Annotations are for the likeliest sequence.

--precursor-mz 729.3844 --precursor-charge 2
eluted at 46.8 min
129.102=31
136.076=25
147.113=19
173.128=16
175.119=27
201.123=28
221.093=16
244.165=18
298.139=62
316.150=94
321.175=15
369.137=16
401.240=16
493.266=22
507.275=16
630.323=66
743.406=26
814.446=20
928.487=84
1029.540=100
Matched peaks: 147.113 [y1+ +K], 321.175 [y3+ +SS], 493.266 [y5+ +AT], 630.323 [y6+ +H], 743.406 [y7+ +I], 814.446 [y8+ +A], 928.487 [y9+ +N], 1029.540 [y10+ +T], 201.123 [b2+ +LS], 316.150 [b3+ +D], 129.102 [y1-H2O+], 298.139 [b3-H2O+], 173.128 [a2+]
Proposed peptide: LSDITNAIHATSSK, 0.99
Modifications: none
Share of listed intensity explained: 81%
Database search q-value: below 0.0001
Measured neutral mass: 1456.754 Da

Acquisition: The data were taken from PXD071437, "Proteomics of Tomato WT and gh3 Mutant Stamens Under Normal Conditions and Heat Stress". Sample from Solanum lycopersicum. Sample conditions: strain: Micro-Tom; material: stamens from 10 mm floral buds. The protease here was trypsin. The experiment used Q Exactive as its mass spectrometer.